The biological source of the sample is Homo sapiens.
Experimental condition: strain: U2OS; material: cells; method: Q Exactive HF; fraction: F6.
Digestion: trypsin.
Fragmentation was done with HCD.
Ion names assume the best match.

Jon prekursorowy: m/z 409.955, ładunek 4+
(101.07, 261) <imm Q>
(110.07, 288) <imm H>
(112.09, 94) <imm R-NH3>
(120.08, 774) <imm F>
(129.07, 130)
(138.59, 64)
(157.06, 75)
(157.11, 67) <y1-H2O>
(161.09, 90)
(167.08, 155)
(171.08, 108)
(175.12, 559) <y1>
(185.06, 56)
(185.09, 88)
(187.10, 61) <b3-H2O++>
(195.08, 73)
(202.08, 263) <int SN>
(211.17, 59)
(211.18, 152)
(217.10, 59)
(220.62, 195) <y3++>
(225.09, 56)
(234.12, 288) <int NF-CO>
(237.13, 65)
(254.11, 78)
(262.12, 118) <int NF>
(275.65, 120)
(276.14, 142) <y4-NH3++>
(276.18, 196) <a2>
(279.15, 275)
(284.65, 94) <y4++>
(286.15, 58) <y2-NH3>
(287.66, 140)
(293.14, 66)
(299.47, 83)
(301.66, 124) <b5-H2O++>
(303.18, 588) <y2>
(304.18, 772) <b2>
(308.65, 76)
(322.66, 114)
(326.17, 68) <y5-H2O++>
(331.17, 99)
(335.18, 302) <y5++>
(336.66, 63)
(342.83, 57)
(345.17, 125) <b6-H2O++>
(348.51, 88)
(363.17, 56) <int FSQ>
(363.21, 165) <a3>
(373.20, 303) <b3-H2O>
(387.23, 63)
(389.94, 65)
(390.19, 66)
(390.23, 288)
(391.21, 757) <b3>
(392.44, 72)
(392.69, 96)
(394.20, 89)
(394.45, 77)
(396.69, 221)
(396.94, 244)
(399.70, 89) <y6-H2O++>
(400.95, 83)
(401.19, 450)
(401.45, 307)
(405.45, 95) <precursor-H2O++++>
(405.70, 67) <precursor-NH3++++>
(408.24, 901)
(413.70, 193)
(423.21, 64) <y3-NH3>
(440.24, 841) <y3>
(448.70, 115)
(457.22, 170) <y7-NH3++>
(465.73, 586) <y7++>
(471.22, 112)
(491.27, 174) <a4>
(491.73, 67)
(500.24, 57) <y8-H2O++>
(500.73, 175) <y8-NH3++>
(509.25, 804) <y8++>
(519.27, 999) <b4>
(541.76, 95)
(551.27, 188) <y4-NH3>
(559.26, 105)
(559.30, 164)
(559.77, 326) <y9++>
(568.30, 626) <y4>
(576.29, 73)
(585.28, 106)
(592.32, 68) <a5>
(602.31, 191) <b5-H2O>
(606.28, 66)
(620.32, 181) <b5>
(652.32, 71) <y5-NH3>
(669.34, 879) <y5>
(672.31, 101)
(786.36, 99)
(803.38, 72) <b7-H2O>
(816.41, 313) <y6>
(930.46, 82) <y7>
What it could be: {"RFSQTSNFTQHQR": "99%"}
Calculated mass: 1635.7866 Da
Explained intensity: 67%
Observed mass: 1635.791 Da
Residues the ladder does not order: R1-F2